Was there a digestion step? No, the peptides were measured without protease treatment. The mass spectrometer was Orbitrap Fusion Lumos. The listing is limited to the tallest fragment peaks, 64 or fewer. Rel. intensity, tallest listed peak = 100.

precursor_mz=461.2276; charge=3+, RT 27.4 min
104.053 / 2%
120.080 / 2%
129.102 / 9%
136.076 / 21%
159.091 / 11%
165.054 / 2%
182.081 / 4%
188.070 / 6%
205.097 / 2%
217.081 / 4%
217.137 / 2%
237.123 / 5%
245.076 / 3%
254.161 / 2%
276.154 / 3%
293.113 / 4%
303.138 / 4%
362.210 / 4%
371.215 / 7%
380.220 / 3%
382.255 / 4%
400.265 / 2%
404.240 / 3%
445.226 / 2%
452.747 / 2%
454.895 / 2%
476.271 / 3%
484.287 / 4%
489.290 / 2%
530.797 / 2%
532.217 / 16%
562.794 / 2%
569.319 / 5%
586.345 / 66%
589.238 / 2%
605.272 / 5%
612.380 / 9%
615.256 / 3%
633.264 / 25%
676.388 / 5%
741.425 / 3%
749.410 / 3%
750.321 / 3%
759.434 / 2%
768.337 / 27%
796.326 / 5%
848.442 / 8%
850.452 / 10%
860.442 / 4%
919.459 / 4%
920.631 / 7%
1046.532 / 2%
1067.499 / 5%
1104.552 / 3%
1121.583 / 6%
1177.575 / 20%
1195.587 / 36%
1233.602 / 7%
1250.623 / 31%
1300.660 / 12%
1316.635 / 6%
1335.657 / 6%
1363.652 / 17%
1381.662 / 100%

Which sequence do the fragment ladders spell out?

Since the precursor at m/z 461.2276 has charge 3+, its neutral mass is 1380.661 Da.

y series, read from the C-terminus, starting from water plus a proton (19.018):
y1 205.097: +186.079 = W
y3 489.290: +284.193 = a gap that could be K + R
y4 586.345: +97.055 = P
y5 749.410: +163.065 = Y
y6 850.452: +101.042 = T
y8 1121.583: +271.131 = a gap that could be D + R
y9 1250.623: +129.040 = E
From the last y ion to the whole peptide (MH+): 131.05 = M

Reading the b ions from the N-terminus, with a proton (1.007) as the start:
b? 532.217: +531.210 = an unassigned stretch
b? 633.264: +101.047 = T
b? 796.326: +163.062 = Y
b? 1177.575: +381.249 = an unassigned stretch
Last b -> MH+ - H2O (whole peptide): 186.08 = W

Putting the steps together: ME[271.131]TYP[284.193]W. This is not a full sequence.

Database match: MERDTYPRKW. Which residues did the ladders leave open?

271.131 Da is RD, whose residues add up to 271.128.
284.193 Da is RK, whose residues add up to 284.196.
Whole peptide: calculated 1380.661 Da, measured 1380.661.

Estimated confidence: secure
Interpreted peaks: Imm-M 104.053 | Imm-Y 136.076 | Imm-W 159.091 | y1 205.097 | internal-DT 217.081 | internal-PR 254.161 | internal-PRK 382.255 | y3 489.290 | b4 532.217 | y4-NH3 569.319 | y4 586.345 | a5 605.272 | b5-H2O 615.256 | b5 633.264 | y5 749.410 | a6 768.337 | b6 796.326 | y6 850.452 | y8-NH3 1104.552 | y8 1121.583 | b9 1177.575 | y9-NH3 1233.602 | y9 1250.623 | precursor 1381.662